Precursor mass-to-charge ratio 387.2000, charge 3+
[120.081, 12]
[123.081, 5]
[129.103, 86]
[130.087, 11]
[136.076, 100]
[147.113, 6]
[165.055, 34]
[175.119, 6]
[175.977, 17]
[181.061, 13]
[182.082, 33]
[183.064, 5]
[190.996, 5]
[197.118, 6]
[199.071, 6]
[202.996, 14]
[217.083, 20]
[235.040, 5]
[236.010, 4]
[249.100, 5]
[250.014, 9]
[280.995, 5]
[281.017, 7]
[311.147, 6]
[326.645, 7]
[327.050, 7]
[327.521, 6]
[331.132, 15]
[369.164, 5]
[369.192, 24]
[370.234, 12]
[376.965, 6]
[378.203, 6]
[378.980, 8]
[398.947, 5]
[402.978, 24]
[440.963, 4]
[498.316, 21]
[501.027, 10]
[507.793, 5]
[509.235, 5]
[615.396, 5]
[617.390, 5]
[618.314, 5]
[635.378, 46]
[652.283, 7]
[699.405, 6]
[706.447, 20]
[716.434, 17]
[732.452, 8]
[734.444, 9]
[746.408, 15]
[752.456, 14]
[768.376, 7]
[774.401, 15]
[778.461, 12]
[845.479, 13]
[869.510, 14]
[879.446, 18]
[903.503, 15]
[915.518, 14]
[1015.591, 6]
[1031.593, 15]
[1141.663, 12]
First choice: DEHNRVKVY
Estimated probability: 99%
Other possibilities: -
Elemental formula: C50H78N16O16; Calculated monoisotopic mass: 1158.5782 Da; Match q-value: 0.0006; From protein: Centrosomal protein of 164 kDa (CEP164, Q9UPV0); Location: 1450-1458; Residues whose order the peaks leave open: D1-E2, N4-R5, V6-K7
Assignments:
y1 182.082
y6 778.461
y7 915.518
b5 652.283
b5^2 326.645
b7 879.446
a2 217.083
internal NRVK 498.316
Imm-Y 136.076

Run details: The material is from Homo sapiens. Sample conditions: material: lung tumor tissue; clinical group: non-small cell lung carcinoma; extract: MHC class I immunoprecipitation (W6/32), eluted peptides. Was there a digestion step? No, the peptides were measured without protease treatment. The data come from orbitrap.